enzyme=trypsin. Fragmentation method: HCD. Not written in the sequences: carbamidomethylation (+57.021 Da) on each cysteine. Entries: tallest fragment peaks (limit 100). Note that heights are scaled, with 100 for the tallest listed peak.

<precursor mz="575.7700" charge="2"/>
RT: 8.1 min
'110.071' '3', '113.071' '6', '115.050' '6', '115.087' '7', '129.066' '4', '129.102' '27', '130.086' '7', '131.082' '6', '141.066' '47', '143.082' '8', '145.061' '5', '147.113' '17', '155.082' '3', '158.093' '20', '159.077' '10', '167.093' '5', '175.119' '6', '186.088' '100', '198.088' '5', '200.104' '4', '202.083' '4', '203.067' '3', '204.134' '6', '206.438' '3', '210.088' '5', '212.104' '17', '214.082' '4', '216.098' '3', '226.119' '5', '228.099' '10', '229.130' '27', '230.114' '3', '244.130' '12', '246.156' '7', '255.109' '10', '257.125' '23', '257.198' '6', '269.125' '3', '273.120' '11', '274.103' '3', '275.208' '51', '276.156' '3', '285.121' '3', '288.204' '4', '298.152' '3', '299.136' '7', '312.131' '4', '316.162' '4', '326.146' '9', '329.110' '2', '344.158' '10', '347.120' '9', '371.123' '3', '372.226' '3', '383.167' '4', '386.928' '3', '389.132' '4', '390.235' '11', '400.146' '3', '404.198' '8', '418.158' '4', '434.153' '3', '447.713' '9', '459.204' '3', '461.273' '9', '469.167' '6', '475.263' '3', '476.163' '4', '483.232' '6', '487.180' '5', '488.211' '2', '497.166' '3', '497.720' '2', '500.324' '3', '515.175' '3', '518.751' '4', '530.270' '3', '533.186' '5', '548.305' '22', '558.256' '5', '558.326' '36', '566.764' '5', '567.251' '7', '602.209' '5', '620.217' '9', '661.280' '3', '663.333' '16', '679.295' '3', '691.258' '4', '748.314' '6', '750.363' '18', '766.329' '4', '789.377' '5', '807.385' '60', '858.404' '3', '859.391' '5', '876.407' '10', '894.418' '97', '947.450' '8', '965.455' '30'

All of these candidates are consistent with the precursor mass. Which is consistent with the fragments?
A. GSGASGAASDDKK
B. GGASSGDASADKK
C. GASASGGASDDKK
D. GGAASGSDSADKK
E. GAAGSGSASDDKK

The answer is D.

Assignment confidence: 0.99
Ions assigned: y1 (147.113), y2 (275.208), y3 (390.235), y4 (461.273), y5 (548.305), y6 (663.333), y7 (750.363), y8 (807.385), y8^2 (404.198), y9 (894.418), y9^2 (447.713), y10 (965.455), y10^2 (483.232), y11^2 (518.751), b2 (115.050), b3 (186.088), b4 (257.125), b5 (344.158), b7 (488.211), y1-H2O (129.102), y1-NH3 (130.086), y2-H2O (257.198), y3-H2O (372.226), y8-H2O (789.377), y9-H2O (876.407), y10-H2O (947.450), b5-H2O (326.146), b6-H2O (383.167), a3 (158.093), a4 (229.130), a5 (316.162), prec-H2O^2 (566.764), int(AA-CO) (115.087), int(GA) (129.066), int(AS-CO) (131.082), int(AS-H2O) (141.066), int(AA) (143.082), int(SG) (145.061), int(AS) (159.077), int(ASG-H2O) (198.088), int(GAA) (200.104), int(SD) (203.067), int(AAS-H2O) (212.104), int(ASG) (216.098), int(AAS) (230.114), int(DK) (244.130), int(DSA) (274.103), int(SGSD) (347.120), int(DSAD) (389.132)